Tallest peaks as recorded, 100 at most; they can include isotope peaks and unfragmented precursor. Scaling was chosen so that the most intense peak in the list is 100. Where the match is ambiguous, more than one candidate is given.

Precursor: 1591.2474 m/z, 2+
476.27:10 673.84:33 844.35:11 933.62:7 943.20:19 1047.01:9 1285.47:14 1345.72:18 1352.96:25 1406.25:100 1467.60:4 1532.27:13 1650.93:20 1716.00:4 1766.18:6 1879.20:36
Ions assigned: 844.35 y8; 1650.93 y16; 1766.18 y17; 1879.20 y18; 1406.25 y26(2+); 1716.00 b15; 1285.47 b11-18
Peptide: EQLPPM[Oxidation]SEDFLLDALSEDFSGPQNASSLK [uncertain, 60%] or none of these [uncertain, 40%]
Observed mass: 3180.480 Da

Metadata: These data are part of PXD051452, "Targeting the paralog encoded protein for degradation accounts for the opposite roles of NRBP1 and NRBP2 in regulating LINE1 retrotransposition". This sample is of Homo sapiens origin. Sample conditions: strain: MCF-7; material: cells; extract: immunoprecipitate, in-gel trypsin digest. The peptides come from proteins digested with trypsin. MS2 resolution: low (0.5 m/z tolerance).